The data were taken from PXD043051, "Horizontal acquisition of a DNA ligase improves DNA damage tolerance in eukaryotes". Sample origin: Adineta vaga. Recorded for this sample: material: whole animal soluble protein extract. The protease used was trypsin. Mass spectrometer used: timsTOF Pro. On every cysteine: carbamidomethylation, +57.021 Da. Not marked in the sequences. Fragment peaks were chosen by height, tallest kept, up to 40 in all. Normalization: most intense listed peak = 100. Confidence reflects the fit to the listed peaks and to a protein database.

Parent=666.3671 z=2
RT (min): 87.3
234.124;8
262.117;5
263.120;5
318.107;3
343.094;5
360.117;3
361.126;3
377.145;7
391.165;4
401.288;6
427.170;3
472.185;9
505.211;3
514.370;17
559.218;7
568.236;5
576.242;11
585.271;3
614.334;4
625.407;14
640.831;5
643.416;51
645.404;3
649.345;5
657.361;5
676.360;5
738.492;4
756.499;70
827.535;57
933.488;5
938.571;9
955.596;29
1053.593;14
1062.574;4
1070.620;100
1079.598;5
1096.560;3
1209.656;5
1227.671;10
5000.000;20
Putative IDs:
#1 NFDQALELILR, probability 0.99
Mods: none
Elemental formula: C60H98N16O18
Calculated monoisotopic mass: 1330.7245 Da
Error: -3.6 ppm
Share of listed intensity explained: 78%
Backbone bonds with an ion: 7 of 10
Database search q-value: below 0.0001
Ions assigned: a2 (234.124), b2 (262.117), b3-NH3 (360.117), b3 (377.145), y3 (401.288), y4 (514.370), b5-NH3 (559.218), b5 (576.242), y5-H2O (625.407), y5 (643.416), p-H2O 2+ (657.361), y6-H2O (738.492), y6 (756.499), y7 (827.535), y8-NH3 (938.571), y8 (955.596), y9-NH3 (1053.593), y9 (1070.620)